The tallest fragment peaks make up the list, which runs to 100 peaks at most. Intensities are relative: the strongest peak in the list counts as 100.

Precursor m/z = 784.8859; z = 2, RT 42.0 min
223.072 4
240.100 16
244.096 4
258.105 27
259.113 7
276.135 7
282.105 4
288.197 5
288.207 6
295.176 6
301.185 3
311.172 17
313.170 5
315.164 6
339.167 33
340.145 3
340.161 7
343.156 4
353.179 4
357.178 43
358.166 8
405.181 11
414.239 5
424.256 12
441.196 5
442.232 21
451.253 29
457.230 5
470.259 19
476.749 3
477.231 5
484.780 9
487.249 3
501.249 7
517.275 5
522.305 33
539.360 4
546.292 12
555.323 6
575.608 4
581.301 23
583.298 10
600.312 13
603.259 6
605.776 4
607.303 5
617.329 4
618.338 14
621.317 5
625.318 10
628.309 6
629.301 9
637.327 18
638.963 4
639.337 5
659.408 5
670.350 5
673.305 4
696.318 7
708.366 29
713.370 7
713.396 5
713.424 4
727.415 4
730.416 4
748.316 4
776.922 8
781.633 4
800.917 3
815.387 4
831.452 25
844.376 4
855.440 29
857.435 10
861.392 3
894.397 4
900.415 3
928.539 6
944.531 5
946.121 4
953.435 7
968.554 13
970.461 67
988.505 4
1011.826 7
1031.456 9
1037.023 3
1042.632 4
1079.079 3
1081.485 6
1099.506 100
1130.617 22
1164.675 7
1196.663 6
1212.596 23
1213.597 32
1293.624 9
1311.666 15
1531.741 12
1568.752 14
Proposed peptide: EQVIEDFADAYLR [high, 99%]
Chemical formula: C70H105N17O24; Explained intensity: 52%; Backbone bonds with an ion: 9 of 12; Order not fixed by the main ion series: E1-Q2, A10-Y11, L12-R13
Interpreted peaks: 240.100 [b2-H2O]; 258.105 [b2]; 288.207 [y2]; 339.167 [b3-H2O]; 340.145 [b3-NH3]; 357.178 [b3]; 457.230 [int(VIED)]; 470.259 [b4]; 477.231 [y8-NH3²⁺]; 522.305 [y4]; 581.301 [b5-H2O]; 637.327 [y5]; 696.318 [b6-H2O]; 708.366 [y6]; 844.376 [b7-NH3]; 855.440 [y7]; 861.392 [b7]; 953.435 [y8-NH3]; 970.461 [y8]; 1081.485 [y9-H2O]; 1099.506 [y9]; 1212.596 [y10]; 1213.597 [y10 13C]; 1293.624 [y11-H2O]; 1311.666 [y11]; 1568.752 [precursor]

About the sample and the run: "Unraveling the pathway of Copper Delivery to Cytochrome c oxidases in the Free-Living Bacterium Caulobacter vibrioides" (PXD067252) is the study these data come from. Sample organism: Caulobacter vibrioides NA1000. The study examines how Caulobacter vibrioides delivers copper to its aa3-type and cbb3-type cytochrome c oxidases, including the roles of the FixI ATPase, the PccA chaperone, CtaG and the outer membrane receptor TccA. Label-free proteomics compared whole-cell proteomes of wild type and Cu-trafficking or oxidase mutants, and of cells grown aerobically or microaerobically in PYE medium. Proteolytic enzyme: trypsin. Mass spectrometer: timsTOF Pro.